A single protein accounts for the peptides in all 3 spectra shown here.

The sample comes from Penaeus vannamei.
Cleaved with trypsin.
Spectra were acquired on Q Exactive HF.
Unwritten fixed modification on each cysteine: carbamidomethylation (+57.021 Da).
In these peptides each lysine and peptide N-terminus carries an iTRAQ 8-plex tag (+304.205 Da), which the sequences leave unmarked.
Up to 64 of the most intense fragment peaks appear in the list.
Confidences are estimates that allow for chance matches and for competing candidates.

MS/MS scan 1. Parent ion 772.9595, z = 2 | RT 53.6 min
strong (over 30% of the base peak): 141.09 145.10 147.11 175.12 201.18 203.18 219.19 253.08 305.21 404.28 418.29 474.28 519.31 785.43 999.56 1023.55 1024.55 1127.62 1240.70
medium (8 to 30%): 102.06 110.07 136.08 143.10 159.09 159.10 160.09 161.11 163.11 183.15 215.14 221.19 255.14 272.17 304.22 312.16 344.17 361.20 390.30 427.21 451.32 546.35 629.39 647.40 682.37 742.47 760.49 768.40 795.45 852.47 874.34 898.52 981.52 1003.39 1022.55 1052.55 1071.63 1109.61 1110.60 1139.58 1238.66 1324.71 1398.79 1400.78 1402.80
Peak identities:
175.12  y(1)
361.20  y(2)
474.28  y(3)
785.43  y(6)
898.52  y(7)
999.56  y(8)
1127.62  y(9)
418.29  b(1)
546.35  b(2)
647.40  b(3)
760.49  b(4)
1071.63  b(7)
344.17  y(2)-NH3
768.40  y(6)-NH3
1109.61  y(9)-H2O
1110.60  y(9)-NH3
629.39  b(3)-H2O
742.47  b(4)-H2O
390.30  a(1)
312.16  int. PVD
159.09  immonium W
Best match: IQTLPVDIWR (99%)

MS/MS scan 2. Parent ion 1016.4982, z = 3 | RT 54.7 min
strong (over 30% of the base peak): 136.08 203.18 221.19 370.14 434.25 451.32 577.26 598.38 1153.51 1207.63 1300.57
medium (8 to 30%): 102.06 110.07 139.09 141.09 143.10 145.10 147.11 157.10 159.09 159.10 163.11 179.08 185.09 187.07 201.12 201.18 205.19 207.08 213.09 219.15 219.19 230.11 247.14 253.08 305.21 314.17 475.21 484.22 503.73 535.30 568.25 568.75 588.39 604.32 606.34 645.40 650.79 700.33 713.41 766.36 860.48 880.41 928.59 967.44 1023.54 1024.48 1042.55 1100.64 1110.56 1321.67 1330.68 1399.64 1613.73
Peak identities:
598.38  y(2)
713.41  y(3)
860.48  y(4)
1023.54  y(5)
1110.56  y(6)
1207.63  y(7)
604.32  y(7)++
1321.67  y(8)
434.25  b(1)
535.30  b(2)
606.34  b(3)
766.36  b(4)
880.41  b(5)
967.44  b(6)
1153.51  b(8)
1300.57  b(9)
1399.64  b(10)
1613.73  b(12)
157.10  int. PS-CO
185.09  int. PS
187.07  int. GE
219.15  int. FV-CO
247.14  int. FV
314.17  int. VVD
1042.55  int. PSYFDK
102.06  immonium E
136.08  immonium Y
Best match: ETACNSGEFVVDLNPSYFDKF (99%)

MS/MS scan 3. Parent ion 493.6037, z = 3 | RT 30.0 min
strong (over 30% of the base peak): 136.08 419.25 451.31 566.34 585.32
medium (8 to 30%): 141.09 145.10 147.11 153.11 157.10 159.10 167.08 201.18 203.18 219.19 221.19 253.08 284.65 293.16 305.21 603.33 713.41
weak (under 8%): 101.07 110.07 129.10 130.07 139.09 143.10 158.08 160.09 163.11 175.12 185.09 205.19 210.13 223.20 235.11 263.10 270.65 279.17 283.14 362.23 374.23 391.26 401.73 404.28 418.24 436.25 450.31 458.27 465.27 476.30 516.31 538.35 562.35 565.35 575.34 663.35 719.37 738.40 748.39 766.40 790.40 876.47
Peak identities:
451.31  y(1)
566.34  y(2)
713.41  y(3)
876.47  y(4)
419.25  b(1)
516.31  b(2)
603.33  b(3)
766.40  b(4)
585.32  b(3)-H2O
748.39  b(4)-H2O
391.26  a(1)
575.34  a(3)
738.40  a(4)
157.10  int. PS-CO
167.08  int. PS-H2O
185.09  int. PS
235.11  int. FD-CO
263.10  int. FD
136.08  immonium Y
305.21  intact tag
Best match: NPSYFDK (99%)

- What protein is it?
  Putative leucine-rich glioma-inactivated protein 1-like (C7M84_006289, A0A3R7MFS1).

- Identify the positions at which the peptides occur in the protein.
  IQTLPVDIWR (79-88), ETACNSGEFVVDLNPSYFDKF (131-151), NPSYFDK (144-150).

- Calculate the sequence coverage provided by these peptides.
  The protein has 152 residues and they cover 31 of them (20%).